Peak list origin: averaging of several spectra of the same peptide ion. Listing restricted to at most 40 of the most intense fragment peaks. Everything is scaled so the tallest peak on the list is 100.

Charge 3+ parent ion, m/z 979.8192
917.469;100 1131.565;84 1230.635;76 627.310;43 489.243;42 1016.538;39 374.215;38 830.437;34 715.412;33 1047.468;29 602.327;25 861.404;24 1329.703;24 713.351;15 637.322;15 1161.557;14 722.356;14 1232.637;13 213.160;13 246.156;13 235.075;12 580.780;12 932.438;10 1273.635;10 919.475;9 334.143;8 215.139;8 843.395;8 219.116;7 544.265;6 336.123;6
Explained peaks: 213.160 (b_2+) | 215.139 (internal-LT) | 235.075 (internal-SM(+15.99)) | 246.156 (y_2+) | 334.143 (internal-SM(+15.99)V) | 336.123 (internal-TSM(+15.99)) | 374.215 (y_3+) | 489.243 (y_4+) | 544.265 (b_5+) | 602.327 (y_5+) | 715.412 (y_6+) | 830.437 (y_7+) | 843.395 (b_8-H2O+) | 861.404 (b_8+) | 917.469 (y_8+) | 932.438 (b_9+) | 1016.538 (y_9+) | 1047.468 (b_10+) | 1131.565 (y_10+) | 1230.635 (y_11+) | 1273.635 (b_12+) | 1329.703 (y_12+)
Ranked matches:
- VLDDTM(+15.99)AVADILTSM(+15.99)VVDVSDLLDQAR (0.99)
Chemical formula: C123H209N31O47S2
Intensity explained: 82%
Bond coverage: 17 of 26
Order not shown by the fragments: V1-L2, D3-T5, M6-V8, T13-M15, A26-R27

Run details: Derived from Escherichia coli. Fragmentation by HCD.